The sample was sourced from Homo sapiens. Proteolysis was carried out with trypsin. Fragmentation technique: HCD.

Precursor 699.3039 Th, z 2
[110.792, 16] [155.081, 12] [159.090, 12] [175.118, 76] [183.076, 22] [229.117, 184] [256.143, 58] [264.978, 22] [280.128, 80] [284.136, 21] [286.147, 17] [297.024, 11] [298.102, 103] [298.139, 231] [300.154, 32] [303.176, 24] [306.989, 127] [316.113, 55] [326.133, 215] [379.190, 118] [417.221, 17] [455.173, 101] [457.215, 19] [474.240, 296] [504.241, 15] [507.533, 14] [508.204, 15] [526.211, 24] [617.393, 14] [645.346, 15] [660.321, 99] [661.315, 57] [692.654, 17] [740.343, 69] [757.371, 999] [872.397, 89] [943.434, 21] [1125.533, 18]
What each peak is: 175.118 -> y1 +R | 303.176 -> y2 +Q | 417.221 -> y3 +N | 474.240 -> y4 +G | 660.321 -> y5 +W | 757.371 -> y6 +P | 379.190 -> y6++ | 872.397 -> y7 +D | 943.434 -> y8 +A | 326.133 -> b3 +[Gln->pyro-Glu]-QDV | 455.173 -> b4 +E | 526.211 -> b5 +A | 286.147 -> y2-NH3 | 457.215 -> y4-NH3 | 740.343 -> y6-NH3 | 508.204 -> b5-H2O | 298.139 -> a3 | 229.117 -> int. VE | 256.143 -> int. PW-CO | 284.136 -> int. PW | 298.102 -> int. EAD-H2O | 300.154 -> int. VEA | 316.113 -> int. EAD | 159.090 -> imm. W
Plausible peptides:
- [Gln->pyro-Glu]-QDVEADPWGNQR | high
Modifications: cyclisation to pyroglutamate on the N-terminus; Precursor error: -5.4 ppm; Bond coverage: 9 of 11; Source protein: Cyanocobalamin reductase / alkylcobalamin dealkylase (MMACHC, Q9Y4U1); Position in protein: 133-144; Taxon: Homo sapiens; Precursor neutral mass: 1396.593 Da